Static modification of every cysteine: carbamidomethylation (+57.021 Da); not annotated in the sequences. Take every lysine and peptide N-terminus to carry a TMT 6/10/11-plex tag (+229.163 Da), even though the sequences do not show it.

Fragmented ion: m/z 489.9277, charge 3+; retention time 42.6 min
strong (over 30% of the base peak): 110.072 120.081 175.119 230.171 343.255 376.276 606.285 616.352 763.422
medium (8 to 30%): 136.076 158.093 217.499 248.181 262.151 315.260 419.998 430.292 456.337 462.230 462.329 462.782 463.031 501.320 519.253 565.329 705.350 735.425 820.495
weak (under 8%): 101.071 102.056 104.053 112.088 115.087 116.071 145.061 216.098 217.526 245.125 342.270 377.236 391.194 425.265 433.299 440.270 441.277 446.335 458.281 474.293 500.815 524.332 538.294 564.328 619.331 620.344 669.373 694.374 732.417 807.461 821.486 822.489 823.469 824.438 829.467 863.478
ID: SIADFVSGAESR (confident)
Modified residues: only the fixed ones; Molecular formula: C60[13C]4H103N16[15N]O22; Monoisotopic mass: 1466.7568 Da; Precursor error: +3.0 ppm; Explained intensity: 53%; Cleavages seen: 10 of 11; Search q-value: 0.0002; Neutral mass: 1466.761 Da
What each peak is: 175.12 (y1), 262.15 (y2), 391.19 (y3), 462.23 (y4), 519.25 (y5), 606.29 (y6), 705.35 (y7), 430.29 (b2), 501.32 (b3), 616.35 (b4), 763.42 (b5), 158.09 (y1-NH3), 245.13 (y2-NH3), 735.43 (a5), 145.06 (SG internal), 216.10 (SGA internal), 102.06 (immonium E), 112.09 (immonium R-NH3), 120.08 (immonium F), 230.17 (intact tag)

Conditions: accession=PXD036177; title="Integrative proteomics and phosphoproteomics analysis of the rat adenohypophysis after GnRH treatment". The biological source of the sample is Rattus norvegicus. Sample details: material: adenohypophysis; multiplexed conditions: negative control and GnRH (gonadorelin) treated. Protease for the digest: trypsin. Fragmentation by HCD; spectra measured on Q Exactive HF.